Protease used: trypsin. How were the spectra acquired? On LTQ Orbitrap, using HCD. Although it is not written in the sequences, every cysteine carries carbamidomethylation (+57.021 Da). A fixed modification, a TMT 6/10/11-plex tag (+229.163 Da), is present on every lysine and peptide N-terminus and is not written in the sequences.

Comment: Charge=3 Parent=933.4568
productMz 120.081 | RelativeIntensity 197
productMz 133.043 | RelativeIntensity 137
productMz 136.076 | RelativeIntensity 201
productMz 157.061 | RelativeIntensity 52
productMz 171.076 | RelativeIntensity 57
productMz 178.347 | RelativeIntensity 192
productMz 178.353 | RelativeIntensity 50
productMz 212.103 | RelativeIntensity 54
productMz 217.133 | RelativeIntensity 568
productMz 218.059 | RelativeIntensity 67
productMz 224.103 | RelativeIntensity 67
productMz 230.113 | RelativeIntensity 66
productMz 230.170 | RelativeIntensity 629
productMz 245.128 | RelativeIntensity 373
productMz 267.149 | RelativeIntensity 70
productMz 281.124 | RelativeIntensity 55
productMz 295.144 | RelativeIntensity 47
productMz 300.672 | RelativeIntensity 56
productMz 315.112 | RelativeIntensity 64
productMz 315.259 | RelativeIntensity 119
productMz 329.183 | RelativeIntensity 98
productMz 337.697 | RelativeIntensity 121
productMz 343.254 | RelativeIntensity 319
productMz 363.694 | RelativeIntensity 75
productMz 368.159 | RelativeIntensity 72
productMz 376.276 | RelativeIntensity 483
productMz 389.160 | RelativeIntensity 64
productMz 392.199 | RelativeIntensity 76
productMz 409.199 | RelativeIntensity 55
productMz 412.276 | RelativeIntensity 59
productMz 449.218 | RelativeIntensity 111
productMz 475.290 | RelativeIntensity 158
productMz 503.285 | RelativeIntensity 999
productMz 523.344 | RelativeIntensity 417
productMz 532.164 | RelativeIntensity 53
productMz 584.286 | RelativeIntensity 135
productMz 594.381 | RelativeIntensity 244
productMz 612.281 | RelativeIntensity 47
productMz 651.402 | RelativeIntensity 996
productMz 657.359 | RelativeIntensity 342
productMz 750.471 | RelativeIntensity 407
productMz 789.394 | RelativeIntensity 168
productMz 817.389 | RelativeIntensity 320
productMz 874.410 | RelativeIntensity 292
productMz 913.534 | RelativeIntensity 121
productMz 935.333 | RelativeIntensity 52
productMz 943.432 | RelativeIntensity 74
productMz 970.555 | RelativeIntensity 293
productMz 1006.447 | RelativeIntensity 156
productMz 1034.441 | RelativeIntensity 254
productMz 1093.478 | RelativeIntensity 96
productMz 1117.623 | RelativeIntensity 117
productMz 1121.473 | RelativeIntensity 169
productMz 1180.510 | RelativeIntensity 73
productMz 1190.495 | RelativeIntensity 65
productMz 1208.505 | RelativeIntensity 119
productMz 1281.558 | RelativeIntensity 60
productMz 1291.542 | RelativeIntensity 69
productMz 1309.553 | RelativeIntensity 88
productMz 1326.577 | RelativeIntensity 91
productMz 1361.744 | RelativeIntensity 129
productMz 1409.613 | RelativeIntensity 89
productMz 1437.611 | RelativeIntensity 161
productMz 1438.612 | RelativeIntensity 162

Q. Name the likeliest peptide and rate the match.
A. LCPGCGCSSTQPFFGYVGAFK
P(correct): 0.99

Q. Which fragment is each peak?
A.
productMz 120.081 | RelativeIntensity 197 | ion imm F
productMz 133.043 | RelativeIntensity 137 | ion imm C(cam)
productMz 136.076 | RelativeIntensity 201 | ion imm Y
productMz 157.061 | RelativeIntensity 52 | ion unassigned
productMz 171.076 | RelativeIntensity 57 | ion unassigned
productMz 178.347 | RelativeIntensity 192 | ion unassigned
productMz 178.353 | RelativeIntensity 50 | ion unassigned
productMz 212.103 | RelativeIntensity 54 | ion int. TQ-H2O
productMz 217.133 | RelativeIntensity 568 | ion int. PF-CO
productMz 218.059 | RelativeIntensity 67 | ion int. GC
productMz 224.103 | RelativeIntensity 67 | ion unassigned
productMz 230.113 | RelativeIntensity 66 | ion int. TQ
productMz 230.170 | RelativeIntensity 629 | ion whole tag
productMz 245.128 | RelativeIntensity 373 | ion int. PF
productMz 267.149 | RelativeIntensity 70 | ion int. FF-CO
productMz 281.124 | RelativeIntensity 55 | ion unassigned
productMz 295.144 | RelativeIntensity 47 | ion int. FF
productMz 300.672 | RelativeIntensity 56 | ion unassigned
productMz 315.112 | RelativeIntensity 64 | ion int. CPG
productMz 315.259 | RelativeIntensity 119 | ion a1
productMz 329.183 | RelativeIntensity 98 | ion unassigned
productMz 337.697 | RelativeIntensity 121 | ion unassigned
productMz 343.254 | RelativeIntensity 319 | ion b1
productMz 363.694 | RelativeIntensity 75 | ion unassigned
productMz 368.159 | RelativeIntensity 72 | ion int. FGY
productMz 376.276 | RelativeIntensity 483 | ion y1
productMz 389.160 | RelativeIntensity 64 | ion unassigned
productMz 392.199 | RelativeIntensity 76 | ion int. PFF
productMz 409.199 | RelativeIntensity 55 | ion unassigned
productMz 412.276 | RelativeIntensity 59 | ion unassigned
productMz 449.218 | RelativeIntensity 111 | ion int. PFFG
productMz 475.290 | RelativeIntensity 158 | ion a2
productMz 503.285 | RelativeIntensity 999 | ion b2
productMz 523.344 | RelativeIntensity 417 | ion y2
productMz 532.164 | RelativeIntensity 53 | ion int. PGCGC
productMz 584.286 | RelativeIntensity 135 | ion unassigned
productMz 594.381 | RelativeIntensity 244 | ion y3
productMz 612.281 | RelativeIntensity 47 | ion int. PFFGY
productMz 651.402 | RelativeIntensity 996 | ion y4
productMz 657.359 | RelativeIntensity 342 | ion b4
productMz 750.471 | RelativeIntensity 407 | ion y5
productMz 789.394 | RelativeIntensity 168 | ion a5
productMz 817.389 | RelativeIntensity 320 | ion b5
productMz 874.410 | RelativeIntensity 292 | ion b6
productMz 913.534 | RelativeIntensity 121 | ion y6
productMz 935.333 | RelativeIntensity 52 | ion unassigned
productMz 943.432 | RelativeIntensity 74 | ion unassigned
productMz 970.555 | RelativeIntensity 293 | ion y7
productMz 1006.447 | RelativeIntensity 156 | ion a7
productMz 1034.441 | RelativeIntensity 254 | ion b7
productMz 1093.478 | RelativeIntensity 96 | ion a8
productMz 1117.623 | RelativeIntensity 117 | ion y8
productMz 1121.473 | RelativeIntensity 169 | ion b8
productMz 1180.510 | RelativeIntensity 73 | ion a9
productMz 1190.495 | RelativeIntensity 65 | ion b9-H2O
productMz 1208.505 | RelativeIntensity 119 | ion b9
productMz 1281.558 | RelativeIntensity 60 | ion a10
productMz 1291.542 | RelativeIntensity 69 | ion b10-H2O
productMz 1309.553 | RelativeIntensity 88 | ion b10
productMz 1326.577 | RelativeIntensity 91 | ion unassigned
productMz 1361.744 | RelativeIntensity 129 | ion y10
productMz 1409.613 | RelativeIntensity 89 | ion a11
productMz 1437.611 | RelativeIntensity 161 | ion b11
productMz 1438.612 | RelativeIntensity 162 | ion b11 M+1

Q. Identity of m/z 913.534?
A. m/z 913.534 is identified as y6, representing the last 6 residues (YVGAFK), charge 1+.

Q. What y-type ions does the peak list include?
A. y1, y2, y3, y4, y5, y6, y7, y8 and y10.

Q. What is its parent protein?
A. Serotransferrin (Tf, Q921I1, Mus musculus), residues 192 to 212; it is shared, with other genes numbering 1.